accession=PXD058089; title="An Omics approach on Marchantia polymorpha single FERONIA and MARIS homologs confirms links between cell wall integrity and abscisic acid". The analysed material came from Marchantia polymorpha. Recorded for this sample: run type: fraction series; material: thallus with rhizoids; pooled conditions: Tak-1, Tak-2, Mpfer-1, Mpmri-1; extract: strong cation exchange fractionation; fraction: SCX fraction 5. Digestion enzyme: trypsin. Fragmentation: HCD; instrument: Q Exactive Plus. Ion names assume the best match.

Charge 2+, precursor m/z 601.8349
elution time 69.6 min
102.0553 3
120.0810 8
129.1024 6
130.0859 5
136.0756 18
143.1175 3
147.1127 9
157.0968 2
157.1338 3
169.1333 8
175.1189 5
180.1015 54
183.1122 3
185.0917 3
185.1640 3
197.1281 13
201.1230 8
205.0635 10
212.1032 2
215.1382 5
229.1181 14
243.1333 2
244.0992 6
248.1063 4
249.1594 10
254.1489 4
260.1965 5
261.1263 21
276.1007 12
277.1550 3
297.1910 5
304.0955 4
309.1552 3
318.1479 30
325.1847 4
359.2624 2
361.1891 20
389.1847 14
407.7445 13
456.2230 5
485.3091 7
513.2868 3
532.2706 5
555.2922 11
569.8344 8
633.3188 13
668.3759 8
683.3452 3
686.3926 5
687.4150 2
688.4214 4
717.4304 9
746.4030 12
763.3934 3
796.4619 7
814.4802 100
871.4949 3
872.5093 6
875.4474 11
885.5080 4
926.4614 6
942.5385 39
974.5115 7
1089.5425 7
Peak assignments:
120.0810,imm F
129.1024,y1-H2O
130.0859,y1-NH3
147.1127,y1
197.1281,b2-CH4SO
205.0635,internal M[+15.9949]G
212.1032,internal PN
254.1489,b3-CH4SO
260.1965,y2
261.1263,b2
276.1007,internal M[+15.9949]GA
309.1552,internal PPN
318.1479,b3
325.1847,b4-CH4SO
359.2624,y3
361.1891,a4
389.1847,b4
407.7445,y7 2+
456.2230,internal PPNF
555.2922,internal PPNFV
569.8344,parent-CH4SO 2+
668.3759,internal PPNFVI
717.4304,y6
814.4802,y7
942.5385,y9
Putative peptide: LM[+15.9949]GAPPNFVIK
Reliability: 99%
Modifications: oxidation on M2 | Calculated monoisotopic mass: 1201.6529 Da | Explained intensity: 57% | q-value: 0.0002 | Protein: Proteasome subunit beta (AXG93_402s1200, A0A176WC47) | Species: Marchantia polymorpha | Observed mass: 1201.655 Da